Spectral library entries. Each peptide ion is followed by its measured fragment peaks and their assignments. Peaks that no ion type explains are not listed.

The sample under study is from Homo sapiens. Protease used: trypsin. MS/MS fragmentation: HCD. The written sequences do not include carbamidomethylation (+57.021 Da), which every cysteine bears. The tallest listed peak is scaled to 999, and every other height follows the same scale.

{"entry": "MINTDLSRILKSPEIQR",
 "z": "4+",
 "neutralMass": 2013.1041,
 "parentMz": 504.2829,
 "peakList": {"101.071": [92, "immonium Q"],"102.055": [107, "immonium E"],"104.053": [461, "immonium M"],"175.119": [174, "y1"],"217.136": [999, "a2"],"245.131": [143, "b2"],"321.681": [300, "y5^2"],"365.196": [95, "y6^2"],"416.261": [142, "y3"],"545.303": [83, "y4"],"552.655": [78, "y14^3"],"590.666": [206, "y15^3"],"642.353": [333, "y5"],"663.895": [98, "y11^2"],"720.440": [127, "y12^2"],"729.387": [236, "y6"],"777.952": [269, "y13^2"],"828.473": [171, "y14^2"],"857.482": [77, "y7"],"885.497": [130, "y15^2"]}}
How sure: confident

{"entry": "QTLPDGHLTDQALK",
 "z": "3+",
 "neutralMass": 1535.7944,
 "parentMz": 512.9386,
 "peakList": {"101.071": [178, "a1"],"110.071": [502, "immonium H"],"129.102": [999, "y1-H2O"],"130.086": [340, "y1-NH3"],"147.112": [484, "y1"],"187.144": [419, "internal TL-CO"],"197.128": [70, "internal TL-H2O"],"212.103": [125, "b2-H2O"],"213.086": [121, "b2-NH3"],"215.139": [139, "internal TL"],"260.197": [155, "y2"],"325.187": [125, "b3-H2O"],"331.233": [71, "y3"],"366.177": [111, "b7-H2O^2"],"398.873": [180, "y11^3"],"407.167": [125, "internal PDGH"],"459.292": [86, "y4"],"491.768": [168, "y9^2"],"506.933": [154, "parent-H2O^3"],"530.754": [81, "b10-H2O^2"],"537.265": [73, "b5-H2O"],"549.284": [134, "y10^2"],"574.316": [70, "y5"],"588.803": [82, "y11-H2O^2"],"594.288": [134, "b6-H2O"],"594.787": [142, "b11-H2O^2"],"597.808": [551, "y11^2"],"675.367": [321, "y6"],"788.449": [280, "y7"]}}
How sure: confident

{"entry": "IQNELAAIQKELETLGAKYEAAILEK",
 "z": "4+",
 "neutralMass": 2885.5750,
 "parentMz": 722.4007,
 "peakList": {"101.071": [156, "immonium Q"],"102.055": [137, "immonium E"],"129.102": [999, "y1-H2O"],"130.064": [95, "y2-NH3^2"],"130.086": [178, "y1-NH3"],"136.075": [303, "immonium Y"],"147.113": [440, "y1"],"185.129": [104, "internal LA"],"216.097": [118, "internal NE-CO"],"225.122": [370, "b2-NH3"],"242.149": [935, "b2"],"243.109": [87, "internal QN"],"243.132": [100, "internal EL"],"244.092": [342, "internal NE"],"258.144": [162, "y2-H2O"],"276.154": [137, "y2"],"357.173": [164, "internal NEL"],"389.237": [258, "y3"],"428.213": [108, "internal NELA"],"485.231": [94, "b4"],"644.383": [85, "y6"],"703.895": [112, "y13^2"],"740.080": [290, "y20^3"],"763.755": [139, "y21^3"],"801.450": [282, "y22^3"],"882.483": [600, "y24^3"],"889.482": [171, "y16^2"],"925.153": [97, "y25^3"],"936.493": [386, "y8"],"953.514": [127, "y17^2"],"1008.559": [93, "y18-H2O^2"],"1017.541": [379, "y18^2"],"1074.087": [138, "y19^2"],"1109.600": [159, "y20^2"],"1145.129": [170, "y21^2"],"1192.624": [283, "y11"]}}
How sure: confident

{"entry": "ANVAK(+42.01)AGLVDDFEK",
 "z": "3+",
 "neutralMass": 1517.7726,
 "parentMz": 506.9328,
 "peakList": {"102.056": [346, "immonium E"],"120.081": [975, "immonium F"],"126.092": [672, "immonium K(ac)-NH3"],"129.103": [999, "y1-H2O"],"130.087": [527, "y1-NH3"],"143.118": [308, "immonium K(ac)"],"147.113": [733, "y1"],"169.061": [175, "b2-NH3"],"186.087": [475, "b2"],"242.150": [284, "internal AGL"],"258.146": [193, "y2-H2O"],"276.155": [154, "y2"],"285.157": [213, "b3"],"299.172": [122, "b6^2"],"341.219": [125, "internal VAK(+42.01)"],"356.195": [71, "b4"],"378.131": [123, "internal DDF"],"423.223": [148, "y3"],"509.273": [186, "b5-NH3"],"526.299": [165, "b5"],"538.249": [298, "y4"],"653.276": [546, "y5"],"752.350": [545, "y6"],"922.446": [145, "y8"],"993.484": [145, "y9"],"994.479": [147, "y9 13C"]}}
How sure: confident

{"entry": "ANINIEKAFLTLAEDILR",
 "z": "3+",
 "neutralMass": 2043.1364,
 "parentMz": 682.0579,
 "peakList": {"120.081": [391, "immonium F"],"158.093": [42, "a2"],"169.061": [86, "b2-NH3"],"175.119": [154, "y1"],"186.087": [509, "b2"],"187.144": [147, "internal LT-CO"],"200.139": [127, "internal KA"],"201.087": [33, "internal AE"],"215.139": [79, "internal LT"],"228.134": [187, "internal NI"],"240.134": [54, "internal EK-H2O"],"258.145": [37, "internal EK"],"271.177": [43, "a3"],"288.204": [56, "y2"],"299.172": [102, "b3"],"357.177": [53, "internal NIE"],"396.187": [38, "b4-NH3"],"401.288": [162, "y3"],"413.214": [60, "b4"],"460.291": [49, "internal KAFL"],"509.273": [41, "b5-NH3"],"516.314": [185, "y4"],"526.300": [88, "b5"],"627.346": [52, "y5-H2O"],"638.317": [50, "b6-NH3"],"645.358": [433, "y5"],"655.342": [67, "b6"],"695.407": [39, "y12^2"],"695.910": [52, "y12^2 13C"],"716.395": [999, "y6"],"750.926": [35, "y13-H2O^2"],"759.931": [42, "y13^2"],"816.467": [86, "y14^2"],"829.479": [388, "y7"],"837.450": [43, "b8-NH3"],"854.473": [139, "b8"],"873.496": [109, "y15^2"],"930.040": [50, "y16^2"],"930.529": [510, "y8"],"1001.542": [165, "b9"],"1043.612": [159, "y9"],"1114.627": [38, "b10"],"1190.678": [99, "y10"],"1197.660": [56, "b11-H2O"],"1261.714": [98, "y11"]}}
How sure: confident

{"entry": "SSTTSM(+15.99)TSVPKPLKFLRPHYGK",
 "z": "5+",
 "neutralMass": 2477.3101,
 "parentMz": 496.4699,
 "peakList": {"110.072": [173, "immonium H"],"120.081": [155, "immonium F"],"129.102": [999, "y1-H2O"],"130.086": [287, "y1-NH3"],"136.076": [271, "immonium Y"],"147.076": [210, "a2"],"147.113": [231, "y1"],"175.071": [162, "b2"],"204.134": [67, "y2"],"339.238": [61, "internal KPL"],"367.196": [158, "y3"],"527.653": [279, "y13^3"],"573.331": [63, "y9^2"],"601.298": [55, "y5"],"678.400": [934, "y11^2"],"742.435": [66, "y12^2"],"790.976": [238, "y13^2"],"870.484": [59, "y7"],"1017.568": [80, "y8"]}}
How sure: confident